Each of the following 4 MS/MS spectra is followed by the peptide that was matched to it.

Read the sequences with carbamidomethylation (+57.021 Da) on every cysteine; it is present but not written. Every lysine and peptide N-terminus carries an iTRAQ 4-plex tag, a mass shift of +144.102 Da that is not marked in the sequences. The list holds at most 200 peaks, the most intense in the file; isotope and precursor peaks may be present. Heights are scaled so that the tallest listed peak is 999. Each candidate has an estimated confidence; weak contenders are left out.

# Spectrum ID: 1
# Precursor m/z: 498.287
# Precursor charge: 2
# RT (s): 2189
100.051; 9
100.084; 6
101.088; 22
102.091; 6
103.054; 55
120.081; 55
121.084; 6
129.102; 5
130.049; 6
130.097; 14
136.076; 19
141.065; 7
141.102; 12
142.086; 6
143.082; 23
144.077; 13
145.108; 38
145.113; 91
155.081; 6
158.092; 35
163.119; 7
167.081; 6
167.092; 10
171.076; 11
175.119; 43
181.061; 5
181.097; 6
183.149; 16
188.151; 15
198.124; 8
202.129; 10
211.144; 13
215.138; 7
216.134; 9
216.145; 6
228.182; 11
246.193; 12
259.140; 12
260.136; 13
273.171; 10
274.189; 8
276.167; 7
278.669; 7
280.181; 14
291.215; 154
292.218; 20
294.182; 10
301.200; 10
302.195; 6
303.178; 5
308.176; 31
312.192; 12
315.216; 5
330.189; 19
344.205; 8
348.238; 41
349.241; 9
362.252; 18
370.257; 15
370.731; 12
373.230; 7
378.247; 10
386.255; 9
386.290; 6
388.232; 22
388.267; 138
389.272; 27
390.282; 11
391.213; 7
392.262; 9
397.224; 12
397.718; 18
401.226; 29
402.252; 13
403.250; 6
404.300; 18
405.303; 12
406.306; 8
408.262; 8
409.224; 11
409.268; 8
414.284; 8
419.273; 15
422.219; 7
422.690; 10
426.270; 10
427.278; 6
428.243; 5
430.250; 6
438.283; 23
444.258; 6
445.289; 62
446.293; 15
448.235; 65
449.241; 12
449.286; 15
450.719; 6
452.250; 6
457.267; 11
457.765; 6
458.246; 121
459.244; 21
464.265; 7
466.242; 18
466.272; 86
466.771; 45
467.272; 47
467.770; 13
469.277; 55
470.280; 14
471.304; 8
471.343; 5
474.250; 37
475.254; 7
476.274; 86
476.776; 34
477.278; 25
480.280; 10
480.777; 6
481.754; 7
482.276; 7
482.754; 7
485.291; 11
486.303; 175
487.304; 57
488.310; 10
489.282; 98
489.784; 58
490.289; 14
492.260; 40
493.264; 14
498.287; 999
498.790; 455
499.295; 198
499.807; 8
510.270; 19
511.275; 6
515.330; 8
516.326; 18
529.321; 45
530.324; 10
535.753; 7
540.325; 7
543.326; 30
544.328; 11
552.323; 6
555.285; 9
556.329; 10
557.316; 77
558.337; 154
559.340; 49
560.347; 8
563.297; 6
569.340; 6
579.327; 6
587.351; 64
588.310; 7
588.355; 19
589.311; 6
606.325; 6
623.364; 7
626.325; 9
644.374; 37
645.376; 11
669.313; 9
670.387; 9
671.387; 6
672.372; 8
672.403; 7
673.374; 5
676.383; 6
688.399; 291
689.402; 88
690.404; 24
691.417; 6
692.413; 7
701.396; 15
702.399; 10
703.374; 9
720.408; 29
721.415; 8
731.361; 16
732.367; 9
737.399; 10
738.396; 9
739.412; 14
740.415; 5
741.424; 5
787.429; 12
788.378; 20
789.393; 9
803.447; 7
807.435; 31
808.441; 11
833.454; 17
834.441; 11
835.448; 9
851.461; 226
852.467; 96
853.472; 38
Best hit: YTTPLTR
ID confidence: near certain
Alternative assignments: none
Modified residues: only the fixed ones
Protein match: Amine oxidase [copper-containing] 3 (AOC3, Q16853)
Protein positions: 394-400
Organism: Homo sapiens
Fragment annotation: y1 (175.119); y2 (276.167); y4 (486.303); y5 (587.351); y5²⁺ (294.182); y6 (688.399); b1 (308.176); b2 (409.224); b3 (510.270); b5 (720.408); y1-NH3 (158.092); y2-NH3 (259.140); y4-NH3 (469.277); y5-H2O (569.340); y6-H2O (670.387); b2-H2O (391.213); b3-H2O (492.260); b6-H2O (803.447); a1 (280.181); a3 (482.276); a5 (692.413); precursor-H2O²⁺ (489.282); precursor²⁺ (498.287); TPL internal (312.192); immonium Y (136.076); y4-NH3 iso1 (470.280); y4 iso1 (487.304); y4 iso2 (488.310); precursor-H2O²⁺ iso1 (489.784); precursor-H2O²⁺ iso2 (490.289); b3-H2O iso1 (493.264); precursor²⁺ iso1 (498.790); precursor²⁺ iso2 (499.295); b3 iso1 (511.275); y5 iso1 (588.355); y6-H2O iso1 (671.387); y6 iso1 (689.402); y6 iso2 (690.404); b5 iso1 (721.415)

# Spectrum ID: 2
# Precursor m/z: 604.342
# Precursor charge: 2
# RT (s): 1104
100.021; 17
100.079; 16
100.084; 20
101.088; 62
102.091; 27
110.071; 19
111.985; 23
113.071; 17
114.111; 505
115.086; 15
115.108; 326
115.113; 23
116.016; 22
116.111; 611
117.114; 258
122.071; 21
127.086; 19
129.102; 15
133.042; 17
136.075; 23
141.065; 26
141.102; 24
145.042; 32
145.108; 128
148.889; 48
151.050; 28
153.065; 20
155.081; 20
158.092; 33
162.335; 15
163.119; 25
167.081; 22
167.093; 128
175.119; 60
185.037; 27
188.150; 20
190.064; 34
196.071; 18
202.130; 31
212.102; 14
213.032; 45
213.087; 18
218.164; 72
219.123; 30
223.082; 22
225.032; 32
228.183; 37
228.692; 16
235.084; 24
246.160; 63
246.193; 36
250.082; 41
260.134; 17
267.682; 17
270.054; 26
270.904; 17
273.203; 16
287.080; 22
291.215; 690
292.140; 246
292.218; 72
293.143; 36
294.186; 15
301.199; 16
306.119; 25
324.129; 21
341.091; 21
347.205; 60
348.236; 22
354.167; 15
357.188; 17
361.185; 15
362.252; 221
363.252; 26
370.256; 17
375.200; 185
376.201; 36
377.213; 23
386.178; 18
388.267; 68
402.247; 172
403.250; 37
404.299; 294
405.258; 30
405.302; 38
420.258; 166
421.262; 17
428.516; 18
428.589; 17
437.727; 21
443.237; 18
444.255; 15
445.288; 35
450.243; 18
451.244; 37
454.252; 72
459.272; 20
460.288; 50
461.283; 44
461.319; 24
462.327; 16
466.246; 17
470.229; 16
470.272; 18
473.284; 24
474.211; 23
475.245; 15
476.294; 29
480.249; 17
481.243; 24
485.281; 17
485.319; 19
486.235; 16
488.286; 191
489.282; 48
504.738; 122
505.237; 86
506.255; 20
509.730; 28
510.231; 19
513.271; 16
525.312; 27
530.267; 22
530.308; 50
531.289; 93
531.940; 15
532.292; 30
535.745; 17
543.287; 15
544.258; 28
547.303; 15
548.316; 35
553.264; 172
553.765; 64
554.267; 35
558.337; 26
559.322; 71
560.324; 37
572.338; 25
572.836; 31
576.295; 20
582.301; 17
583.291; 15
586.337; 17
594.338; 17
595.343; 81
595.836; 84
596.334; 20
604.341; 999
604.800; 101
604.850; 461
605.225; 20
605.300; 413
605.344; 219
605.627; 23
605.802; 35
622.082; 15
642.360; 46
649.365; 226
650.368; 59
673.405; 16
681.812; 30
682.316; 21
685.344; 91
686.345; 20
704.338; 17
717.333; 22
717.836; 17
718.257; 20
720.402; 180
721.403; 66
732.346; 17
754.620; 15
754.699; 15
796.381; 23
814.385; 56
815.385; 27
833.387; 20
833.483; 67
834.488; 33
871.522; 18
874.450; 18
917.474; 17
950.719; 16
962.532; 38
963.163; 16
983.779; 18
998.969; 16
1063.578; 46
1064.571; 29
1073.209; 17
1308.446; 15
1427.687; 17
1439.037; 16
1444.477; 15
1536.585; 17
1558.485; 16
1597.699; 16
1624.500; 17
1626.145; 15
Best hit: TELATQEK
ID confidence: near certain
Alternative assignments: none
Modified residues: only the fixed ones
Protein match: Plectin (PLEC, Q15149)
Protein positions: 2557-2564
Organism: Homo sapiens
Fragment annotation: y1 (291.215); y2 (420.258); y3 (548.316); y4 (649.365); y5 (720.402); y6 (833.483); y7 (962.532); b1 (246.160); b2 (375.200); b3 (488.286); b4 (559.322); b7 (917.474); y1-H2O (273.203); y2-H2O (402.247); y3-H2O (530.308); y3-NH3 (531.289); b2-H2O (357.188); b3-H2O (470.272); b5-H2O (642.360); a1 (218.164); a2 (347.205); a3 (460.288); precursor-H2O²⁺ (595.343); precursor²⁺ (604.341); intact tag (145.108); tag reporter (114.111); tag reporter (115.108); tag reporter (115.113); tag reporter (116.111); tag reporter (117.114); y1 iso1 (292.218); b2 iso1 (376.201); y2-H2O iso1 (403.250); y2 iso1 (421.262); y3-NH3 iso1 (532.292); b4 iso1 (560.324); y4 iso1 (650.368); y5 iso1 (721.403); y6 iso1 (834.488)

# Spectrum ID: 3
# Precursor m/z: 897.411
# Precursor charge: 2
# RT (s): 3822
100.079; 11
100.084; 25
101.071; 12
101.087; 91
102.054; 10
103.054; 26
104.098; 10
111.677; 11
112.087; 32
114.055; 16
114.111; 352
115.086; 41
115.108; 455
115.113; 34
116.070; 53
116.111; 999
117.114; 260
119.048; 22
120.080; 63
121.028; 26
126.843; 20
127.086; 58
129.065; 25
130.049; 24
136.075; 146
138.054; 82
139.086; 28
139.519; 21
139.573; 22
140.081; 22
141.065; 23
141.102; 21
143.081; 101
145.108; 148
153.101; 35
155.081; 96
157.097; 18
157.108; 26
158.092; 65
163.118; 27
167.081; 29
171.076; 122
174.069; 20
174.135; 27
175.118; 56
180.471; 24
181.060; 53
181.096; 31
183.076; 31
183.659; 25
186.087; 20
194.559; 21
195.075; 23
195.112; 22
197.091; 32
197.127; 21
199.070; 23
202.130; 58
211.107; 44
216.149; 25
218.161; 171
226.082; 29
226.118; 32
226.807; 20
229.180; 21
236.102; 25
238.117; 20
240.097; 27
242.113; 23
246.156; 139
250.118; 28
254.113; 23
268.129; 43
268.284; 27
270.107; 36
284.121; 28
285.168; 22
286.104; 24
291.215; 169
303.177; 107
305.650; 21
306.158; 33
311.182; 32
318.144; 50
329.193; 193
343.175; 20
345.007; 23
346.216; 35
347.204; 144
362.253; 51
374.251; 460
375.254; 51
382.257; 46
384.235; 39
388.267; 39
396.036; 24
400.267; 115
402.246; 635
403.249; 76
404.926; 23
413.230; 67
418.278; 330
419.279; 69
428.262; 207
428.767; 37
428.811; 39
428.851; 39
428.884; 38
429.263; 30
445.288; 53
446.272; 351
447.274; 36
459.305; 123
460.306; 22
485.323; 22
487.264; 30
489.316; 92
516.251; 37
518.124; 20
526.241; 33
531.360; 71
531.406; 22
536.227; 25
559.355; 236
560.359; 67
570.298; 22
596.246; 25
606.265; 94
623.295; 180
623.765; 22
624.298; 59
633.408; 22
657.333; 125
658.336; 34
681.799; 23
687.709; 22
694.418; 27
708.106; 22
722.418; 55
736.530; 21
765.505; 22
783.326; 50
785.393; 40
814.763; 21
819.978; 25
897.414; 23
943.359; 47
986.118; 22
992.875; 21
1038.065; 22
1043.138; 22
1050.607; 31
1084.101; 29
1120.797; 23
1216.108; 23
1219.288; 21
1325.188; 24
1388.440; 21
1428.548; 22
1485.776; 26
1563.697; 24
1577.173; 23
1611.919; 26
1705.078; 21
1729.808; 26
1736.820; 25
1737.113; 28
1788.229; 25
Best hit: TTVLYECCPGYMR
ID confidence: near certain
Alternative assignments: none
Modified residues: only the fixed ones
Protein match: Periostin (POSTN, Q15063)
Protein positions: 73-85
Organism: Homo sapiens
Fragment annotation: y1 (175.118); y2 (306.158); y4 (526.241); y5 (623.295); y6 (783.326); y7 (943.359); b1 (246.156); b2 (347.204); b3 (446.272); b4 (559.355); b5 (722.418); y1-H2O (157.108); y1-NH3 (158.092); y5-NH3 (606.265); b2-H2O (329.193); b3-H2O (428.262); a1 (218.161); a3 (418.278); a4 (531.360); precursor²⁺ (897.414); PGY internal (318.144); immonium E (102.054); immonium R-NH3 (112.087); immonium Y (136.075); intact tag (145.108); tag reporter (114.111); tag reporter (115.108); tag reporter (115.113); tag reporter (116.111); tag reporter (117.114); a3 iso1 (419.279); b3 iso1 (447.274); b4 iso1 (560.359); y5 iso1 (624.298)

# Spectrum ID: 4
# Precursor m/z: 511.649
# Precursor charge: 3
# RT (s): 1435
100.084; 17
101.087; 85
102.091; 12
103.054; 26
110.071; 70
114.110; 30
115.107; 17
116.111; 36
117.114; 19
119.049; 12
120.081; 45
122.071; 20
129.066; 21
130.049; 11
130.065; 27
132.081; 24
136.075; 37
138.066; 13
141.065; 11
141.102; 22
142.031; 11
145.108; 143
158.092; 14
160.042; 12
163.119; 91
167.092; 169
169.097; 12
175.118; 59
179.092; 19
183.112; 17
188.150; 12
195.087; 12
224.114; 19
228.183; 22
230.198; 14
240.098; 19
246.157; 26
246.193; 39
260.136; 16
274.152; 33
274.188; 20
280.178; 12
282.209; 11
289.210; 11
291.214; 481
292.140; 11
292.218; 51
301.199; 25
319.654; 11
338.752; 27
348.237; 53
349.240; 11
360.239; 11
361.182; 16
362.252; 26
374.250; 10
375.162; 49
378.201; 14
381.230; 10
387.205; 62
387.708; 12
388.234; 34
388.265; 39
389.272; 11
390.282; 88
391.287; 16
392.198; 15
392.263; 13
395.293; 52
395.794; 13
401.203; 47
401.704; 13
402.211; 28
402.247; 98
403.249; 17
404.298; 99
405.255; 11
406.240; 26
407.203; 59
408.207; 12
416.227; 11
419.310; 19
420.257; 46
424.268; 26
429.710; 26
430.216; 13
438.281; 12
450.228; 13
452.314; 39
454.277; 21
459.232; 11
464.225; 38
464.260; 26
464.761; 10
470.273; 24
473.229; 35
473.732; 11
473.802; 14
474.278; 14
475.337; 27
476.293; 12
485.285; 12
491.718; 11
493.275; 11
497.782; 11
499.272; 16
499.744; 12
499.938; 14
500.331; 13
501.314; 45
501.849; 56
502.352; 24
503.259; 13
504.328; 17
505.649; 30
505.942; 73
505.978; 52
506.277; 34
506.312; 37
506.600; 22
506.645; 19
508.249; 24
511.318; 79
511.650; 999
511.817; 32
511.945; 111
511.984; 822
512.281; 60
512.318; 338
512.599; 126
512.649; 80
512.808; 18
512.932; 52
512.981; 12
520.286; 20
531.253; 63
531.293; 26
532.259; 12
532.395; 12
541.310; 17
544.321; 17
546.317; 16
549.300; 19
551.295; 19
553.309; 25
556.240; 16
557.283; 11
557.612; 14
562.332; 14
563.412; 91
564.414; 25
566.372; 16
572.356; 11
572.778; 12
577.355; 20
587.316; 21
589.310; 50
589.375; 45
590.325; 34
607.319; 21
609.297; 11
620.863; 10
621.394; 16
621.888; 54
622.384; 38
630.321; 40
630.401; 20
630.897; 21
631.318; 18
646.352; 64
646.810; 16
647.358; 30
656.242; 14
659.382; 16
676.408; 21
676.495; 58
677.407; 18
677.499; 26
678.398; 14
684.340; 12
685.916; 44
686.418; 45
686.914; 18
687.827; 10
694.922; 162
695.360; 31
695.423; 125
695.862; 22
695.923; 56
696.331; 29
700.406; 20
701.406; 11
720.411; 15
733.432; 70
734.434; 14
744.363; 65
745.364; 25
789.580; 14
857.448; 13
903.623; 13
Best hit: EQEVNILKK
ID confidence: near certain
Alternative assignments: none
Modified residues: only the fixed ones
Protein match: Myosin-9 (MYH9, P35579)
Protein positions: 1166-1174
Organism: Homo sapiens
Fragment annotation: y1 (291.214); y2 (563.412); y2²⁺ (282.209); y3 (676.495); y3²⁺ (338.752); y4 (789.580); y4²⁺ (395.293); y5 (903.623); y5²⁺ (452.314); y6²⁺ (501.849); y7²⁺ (566.372); y8²⁺ (630.401); b1 (274.152); b3 (531.253); b4 (630.321); b5 (744.363); b6 (857.448); y1-NH3 (274.188); y8-H2O²⁺ (621.394); y8-NH3²⁺ (621.888); a1 (246.157); a3 (503.259); precursor-H2O³⁺ (505.649); precursor-NH3³⁺ (505.978); precursor³⁺ (511.650); intact tag (145.108); tag reporter (114.110); tag reporter (115.107); tag reporter (116.111); tag reporter (117.114); y1 iso1 (292.218); y4²⁺ iso1 (395.794); y6²⁺ iso1 (502.352); precursor-NH3³⁺ iso1 (506.312); precursor-NH3³⁺ iso2 (506.645); precursor³⁺ iso1 (511.984); precursor³⁺ iso2 (512.318); precursor³⁺ iso3 (512.649); b3 iso1 (532.259); y2 iso1 (564.414); y8²⁺ iso1 (630.897); y3 iso1 (677.499); b5 iso1 (745.364)

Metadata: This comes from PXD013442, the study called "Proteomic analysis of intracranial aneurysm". Species sampled: Homo sapiens. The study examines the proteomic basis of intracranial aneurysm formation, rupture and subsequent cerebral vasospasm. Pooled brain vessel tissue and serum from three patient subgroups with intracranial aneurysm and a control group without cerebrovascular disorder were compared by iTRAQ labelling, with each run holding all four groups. The sample: material: brain vessel tissue; groups in itraq mix: control and three intracranial aneurysm subgroups (pooled). Protein digestion was performed with trypsin. Spectra from LTQ Orbitrap, fragmentation method HCD.